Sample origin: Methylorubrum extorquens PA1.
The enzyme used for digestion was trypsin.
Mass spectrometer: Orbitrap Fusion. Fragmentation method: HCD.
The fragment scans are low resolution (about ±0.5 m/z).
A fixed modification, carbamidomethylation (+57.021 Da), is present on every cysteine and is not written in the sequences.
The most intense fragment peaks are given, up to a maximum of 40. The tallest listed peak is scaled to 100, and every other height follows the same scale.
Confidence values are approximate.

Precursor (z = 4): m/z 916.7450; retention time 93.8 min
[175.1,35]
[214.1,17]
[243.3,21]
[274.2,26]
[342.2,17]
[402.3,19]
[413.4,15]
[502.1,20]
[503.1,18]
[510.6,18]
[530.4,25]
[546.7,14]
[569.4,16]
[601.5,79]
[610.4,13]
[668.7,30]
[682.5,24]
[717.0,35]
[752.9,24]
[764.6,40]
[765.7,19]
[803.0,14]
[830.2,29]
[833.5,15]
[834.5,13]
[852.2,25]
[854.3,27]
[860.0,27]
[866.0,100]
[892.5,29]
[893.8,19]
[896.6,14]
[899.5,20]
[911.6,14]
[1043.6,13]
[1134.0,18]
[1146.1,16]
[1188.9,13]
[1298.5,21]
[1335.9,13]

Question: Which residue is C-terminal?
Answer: It is arginine (R).

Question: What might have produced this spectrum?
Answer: {"IEVVQLTSVTPPPEVRPAFIDVNAAQQYAQQVR": 0.99}

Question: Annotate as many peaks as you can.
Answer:
y1	175.1
b2	243.3
y2	274.2
b3	342.2
y3	402.3
a4	413.4
y4	530.4
y9^2	546.7
b5	569.4
y5	601.5
b6	682.5
y6	764.6
y6 iso1	765.7
y22^3	833.5
y7	892.5
y24^3	899.5
y16^2	911.6

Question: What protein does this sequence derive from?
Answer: Protein HflK (BK022_00535, A0A1S1PE74), residues 238 to 270 (not unique: other genes encoding it, 1).

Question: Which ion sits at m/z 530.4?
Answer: The peak at m/z 530.4 comes from y4, that is, the last 4 residues (QQVR), charge 1+.